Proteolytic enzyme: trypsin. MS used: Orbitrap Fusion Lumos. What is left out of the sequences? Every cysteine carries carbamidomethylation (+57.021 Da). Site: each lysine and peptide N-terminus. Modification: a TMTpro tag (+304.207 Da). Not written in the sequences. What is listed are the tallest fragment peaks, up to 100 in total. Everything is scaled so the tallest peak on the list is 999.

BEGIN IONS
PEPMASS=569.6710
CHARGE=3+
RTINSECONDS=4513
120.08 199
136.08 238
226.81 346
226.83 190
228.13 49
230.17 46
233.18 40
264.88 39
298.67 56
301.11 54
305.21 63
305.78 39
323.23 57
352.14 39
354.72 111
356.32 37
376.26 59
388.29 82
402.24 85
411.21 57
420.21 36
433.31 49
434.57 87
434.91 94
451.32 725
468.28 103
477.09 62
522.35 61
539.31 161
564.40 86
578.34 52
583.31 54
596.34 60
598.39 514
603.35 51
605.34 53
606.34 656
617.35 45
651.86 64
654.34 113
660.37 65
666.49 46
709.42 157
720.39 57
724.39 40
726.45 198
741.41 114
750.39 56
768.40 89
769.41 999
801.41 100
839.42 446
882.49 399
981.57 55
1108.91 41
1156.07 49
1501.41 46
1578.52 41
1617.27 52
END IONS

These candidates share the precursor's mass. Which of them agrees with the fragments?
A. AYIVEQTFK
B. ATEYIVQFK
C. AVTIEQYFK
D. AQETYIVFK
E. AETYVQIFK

Answer: B, ATEYIVQFK. Match counts for b and y ions: 4 for A, 8 for B, 3 for C, 3 for D and 5 for E.

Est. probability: 0.99
Marked peaks: 120.08 (F immonium); 136.08 (Y immonium); 228.13 (int VQ); 305.21 (cleaved tag); 376.26 (b1); 433.31 (y1-H2O); 451.32 (y1); 578.34 (a3); 598.39 (y2); 606.34 (b3); 709.42 (y3-NH3); 726.45 (y3); 741.41 (a4); 769.41 (b4); 882.49 (b5); 981.57 (b6)